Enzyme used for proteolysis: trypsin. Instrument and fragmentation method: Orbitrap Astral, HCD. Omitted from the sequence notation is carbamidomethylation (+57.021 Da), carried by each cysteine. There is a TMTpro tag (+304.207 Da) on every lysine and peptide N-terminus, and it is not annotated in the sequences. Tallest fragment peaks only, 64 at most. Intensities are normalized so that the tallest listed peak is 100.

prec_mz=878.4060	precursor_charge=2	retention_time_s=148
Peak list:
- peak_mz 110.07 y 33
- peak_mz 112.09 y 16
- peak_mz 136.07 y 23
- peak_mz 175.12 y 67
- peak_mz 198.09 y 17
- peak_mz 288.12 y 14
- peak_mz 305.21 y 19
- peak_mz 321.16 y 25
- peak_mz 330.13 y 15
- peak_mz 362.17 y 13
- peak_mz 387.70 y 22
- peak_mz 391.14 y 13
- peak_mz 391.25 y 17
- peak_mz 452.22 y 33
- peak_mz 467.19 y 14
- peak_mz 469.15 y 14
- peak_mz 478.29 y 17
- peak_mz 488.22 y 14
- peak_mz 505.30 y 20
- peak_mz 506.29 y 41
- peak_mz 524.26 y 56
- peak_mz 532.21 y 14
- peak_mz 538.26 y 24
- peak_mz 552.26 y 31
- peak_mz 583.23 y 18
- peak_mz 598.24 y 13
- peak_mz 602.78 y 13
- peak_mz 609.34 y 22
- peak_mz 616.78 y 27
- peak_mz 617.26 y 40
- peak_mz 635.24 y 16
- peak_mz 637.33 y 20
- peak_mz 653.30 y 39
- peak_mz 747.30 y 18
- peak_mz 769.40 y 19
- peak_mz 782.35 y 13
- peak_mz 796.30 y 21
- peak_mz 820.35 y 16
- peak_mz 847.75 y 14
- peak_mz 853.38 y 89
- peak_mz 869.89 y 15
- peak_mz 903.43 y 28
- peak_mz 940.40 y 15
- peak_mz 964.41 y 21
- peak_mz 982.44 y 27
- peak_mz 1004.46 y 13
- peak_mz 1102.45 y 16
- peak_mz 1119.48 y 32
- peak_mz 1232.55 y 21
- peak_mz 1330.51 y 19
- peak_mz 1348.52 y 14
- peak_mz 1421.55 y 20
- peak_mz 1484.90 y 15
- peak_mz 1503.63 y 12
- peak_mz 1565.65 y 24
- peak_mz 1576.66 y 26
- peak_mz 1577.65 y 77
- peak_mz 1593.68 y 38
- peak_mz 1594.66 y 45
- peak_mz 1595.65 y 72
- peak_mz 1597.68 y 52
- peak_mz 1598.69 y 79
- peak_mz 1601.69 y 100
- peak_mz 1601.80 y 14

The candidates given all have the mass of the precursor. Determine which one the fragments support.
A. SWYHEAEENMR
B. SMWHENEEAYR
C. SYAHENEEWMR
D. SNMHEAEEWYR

SNMHEAEEWYR, listed as D. Totals of matched b and y ions: 1 for A, 3 for B, 1 for C and 14 for D.

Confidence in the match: 0.99
Labelled peaks: 110.07 Imm-H | 112.09 Imm-R-17 | 136.07 Imm-Y | 175.12 y1 | 305.21 intact tag | 321.16 y2-17 | 330.13 int EAE | 452.22 b5^2 | 467.19 int HEAE | 478.29 a2 | 506.29 b2 | 524.26 y3 | 552.26 b7^2 | 609.34 a3 | 616.78 b8^2 | 617.26 y9-17^2 | 637.33 b3 | 653.30 y4 | 782.35 y5 | 853.38 y6 | 869.89 precursor-17^2 | 903.43 b5 | 964.41 y7-18 | 982.44 y7 | 1102.45 y8-17 | 1119.48 y8 | 1232.55 b8